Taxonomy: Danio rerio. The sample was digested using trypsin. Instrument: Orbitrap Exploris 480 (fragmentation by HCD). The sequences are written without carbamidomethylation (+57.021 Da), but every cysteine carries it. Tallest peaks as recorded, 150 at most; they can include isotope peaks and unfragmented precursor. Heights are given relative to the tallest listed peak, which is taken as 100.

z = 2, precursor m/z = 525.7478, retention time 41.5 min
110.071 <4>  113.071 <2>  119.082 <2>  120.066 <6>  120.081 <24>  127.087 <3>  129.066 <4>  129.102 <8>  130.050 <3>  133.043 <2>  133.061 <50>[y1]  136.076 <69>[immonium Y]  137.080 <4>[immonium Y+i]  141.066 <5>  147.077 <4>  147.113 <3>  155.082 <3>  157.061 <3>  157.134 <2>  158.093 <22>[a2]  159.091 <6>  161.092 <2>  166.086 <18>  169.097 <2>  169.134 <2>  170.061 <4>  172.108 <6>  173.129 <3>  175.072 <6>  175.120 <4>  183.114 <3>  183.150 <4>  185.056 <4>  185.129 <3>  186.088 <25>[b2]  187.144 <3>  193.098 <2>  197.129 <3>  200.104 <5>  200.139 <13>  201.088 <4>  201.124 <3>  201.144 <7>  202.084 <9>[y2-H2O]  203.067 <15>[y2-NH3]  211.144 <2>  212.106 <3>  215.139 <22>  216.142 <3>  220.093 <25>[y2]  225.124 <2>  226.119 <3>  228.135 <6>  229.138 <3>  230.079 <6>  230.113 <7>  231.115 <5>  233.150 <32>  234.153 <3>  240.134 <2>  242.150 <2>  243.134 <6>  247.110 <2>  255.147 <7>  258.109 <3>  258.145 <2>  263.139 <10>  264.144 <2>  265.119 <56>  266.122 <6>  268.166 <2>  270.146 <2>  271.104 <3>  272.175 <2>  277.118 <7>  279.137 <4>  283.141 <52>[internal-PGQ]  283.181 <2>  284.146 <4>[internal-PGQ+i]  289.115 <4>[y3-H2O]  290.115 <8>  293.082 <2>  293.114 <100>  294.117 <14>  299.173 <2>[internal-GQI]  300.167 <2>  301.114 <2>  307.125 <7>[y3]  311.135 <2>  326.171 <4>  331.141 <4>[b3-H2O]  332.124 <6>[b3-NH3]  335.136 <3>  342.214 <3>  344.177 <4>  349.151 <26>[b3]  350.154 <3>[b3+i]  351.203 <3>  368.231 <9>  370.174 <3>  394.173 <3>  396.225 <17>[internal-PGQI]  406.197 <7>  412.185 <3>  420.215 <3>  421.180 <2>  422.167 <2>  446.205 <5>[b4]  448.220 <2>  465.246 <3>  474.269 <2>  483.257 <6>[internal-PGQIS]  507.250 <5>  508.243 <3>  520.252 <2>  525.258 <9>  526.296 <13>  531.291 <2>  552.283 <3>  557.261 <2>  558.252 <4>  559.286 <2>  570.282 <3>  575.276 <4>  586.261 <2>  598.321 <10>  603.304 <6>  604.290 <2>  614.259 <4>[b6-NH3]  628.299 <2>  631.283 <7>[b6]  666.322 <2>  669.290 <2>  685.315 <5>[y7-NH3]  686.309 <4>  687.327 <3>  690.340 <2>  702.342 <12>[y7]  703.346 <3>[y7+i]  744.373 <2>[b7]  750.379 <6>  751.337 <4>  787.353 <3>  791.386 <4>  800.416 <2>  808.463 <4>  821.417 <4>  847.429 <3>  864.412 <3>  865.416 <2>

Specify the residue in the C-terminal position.
Asparagine [N].

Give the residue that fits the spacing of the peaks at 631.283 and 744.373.
Gap: 113.090 | Match: leucine or isoleucine (L/I) | Residue mass: 113.084

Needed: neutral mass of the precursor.
The expression (m/z − 1.00728) × 2 evaluates to 1049.481 Da.

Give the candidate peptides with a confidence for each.
1. NAYPGQISSN - 0.99